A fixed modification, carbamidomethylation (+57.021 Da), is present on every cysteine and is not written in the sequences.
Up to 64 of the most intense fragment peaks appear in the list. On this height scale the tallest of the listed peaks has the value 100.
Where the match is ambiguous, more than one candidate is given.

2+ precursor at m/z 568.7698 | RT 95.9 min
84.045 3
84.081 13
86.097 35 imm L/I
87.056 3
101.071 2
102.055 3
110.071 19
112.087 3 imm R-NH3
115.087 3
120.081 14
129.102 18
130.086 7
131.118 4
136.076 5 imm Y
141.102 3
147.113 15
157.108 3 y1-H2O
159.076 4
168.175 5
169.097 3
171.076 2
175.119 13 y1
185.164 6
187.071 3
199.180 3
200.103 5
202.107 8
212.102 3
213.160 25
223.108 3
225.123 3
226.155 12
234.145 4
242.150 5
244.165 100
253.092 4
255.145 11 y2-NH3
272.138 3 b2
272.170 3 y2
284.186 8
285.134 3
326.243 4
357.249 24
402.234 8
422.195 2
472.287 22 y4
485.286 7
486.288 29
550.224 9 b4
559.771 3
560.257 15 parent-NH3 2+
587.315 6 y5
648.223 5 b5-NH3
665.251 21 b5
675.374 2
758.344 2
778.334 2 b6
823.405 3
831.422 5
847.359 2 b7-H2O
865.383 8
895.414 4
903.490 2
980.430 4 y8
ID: RDYDDISPR
Match confidence: confident, 99%
Alternative assignments: nothing close
Mods: none
Calculated mass: 1135.5258 Da
Error: -0.7 ppm
Explained intensity: 28%
Cleavages seen: 7 of 8
From protein: Heterogeneous nuclear ribonucleoprotein K (hnrnpk, F1QWB4)

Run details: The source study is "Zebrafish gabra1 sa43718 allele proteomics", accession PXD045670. Derived from Danio rerio. Experimental condition: material: whole brain homogenate. Protein digestion was performed with trypsin. Instrument = Q Exactive.